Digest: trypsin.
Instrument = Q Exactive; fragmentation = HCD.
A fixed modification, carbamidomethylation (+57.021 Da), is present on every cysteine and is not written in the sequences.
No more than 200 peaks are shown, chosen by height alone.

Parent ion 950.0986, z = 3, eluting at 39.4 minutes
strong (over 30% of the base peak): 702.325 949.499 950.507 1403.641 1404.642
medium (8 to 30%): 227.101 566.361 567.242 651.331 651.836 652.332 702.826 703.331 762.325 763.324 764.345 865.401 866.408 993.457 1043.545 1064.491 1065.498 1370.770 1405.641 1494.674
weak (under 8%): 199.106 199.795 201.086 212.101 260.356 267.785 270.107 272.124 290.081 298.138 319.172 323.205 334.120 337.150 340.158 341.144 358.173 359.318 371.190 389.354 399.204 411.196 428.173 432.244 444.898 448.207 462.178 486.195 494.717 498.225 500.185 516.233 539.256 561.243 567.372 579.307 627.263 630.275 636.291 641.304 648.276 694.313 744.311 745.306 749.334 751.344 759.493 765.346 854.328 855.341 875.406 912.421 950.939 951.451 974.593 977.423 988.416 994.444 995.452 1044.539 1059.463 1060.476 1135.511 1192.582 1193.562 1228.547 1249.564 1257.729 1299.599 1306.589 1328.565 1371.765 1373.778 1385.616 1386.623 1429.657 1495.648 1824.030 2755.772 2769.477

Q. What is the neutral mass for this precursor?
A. That works out to 2847.274 Da: (m/z − 1.00728) × 3.

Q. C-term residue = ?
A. It is arginine (R).

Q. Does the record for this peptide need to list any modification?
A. Yes, it bears oxidation on M2.

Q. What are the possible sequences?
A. WM[Oxidation]QVSNPEAGETVPGGQAQTGASTESGR
ID confidence: 0.98
Alternatives: nothing close

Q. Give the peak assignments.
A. 319.17: y3+; 448.21: y4+; 636.29: y6+; 764.35: y8+; 865.40: y9+; 993.46: y10+; 1064.49: y11+; 1249.56: y13+; 1306.59: y14+; 1403.64: y15+; 702.33: y15++; 995.45: y21++; 334.12: b2+; 462.18: b3+; 561.24: b4+; 648.28: b5+; 762.33: b6+; 988.42: b8+; 1059.46: b9+; 1385.62: y15-H2O+; 1135.51: y24-H2O++; 630.28: b5-H2O+; 744.31: b6-H2O+; 1328.57: b12-H2O+; 199.11: PE-CO internal; 201.09: EA internal; 212.10: NP internal; 227.10: PE internal; 298.14: PEA internal; 340.16: PGGQ internal; 341.14: NPE internal; 411.20: PGGQA internal; 428.17: SNPE internal; 539.26: PGGQAQ internal; 702.83: y15++ isotope; 703.33: y15++ 2nd isotope; 763.32: b6+ isotope; 765.35: y8+ isotope; 866.41: y9+ isotope; 1060.48: b9+ isotope; 1065.50: y11+ isotope; 1386.62: y15-H2O+ isotope; 1404.64: y15+ isotope; 1405.64: y15+ 2nd isotope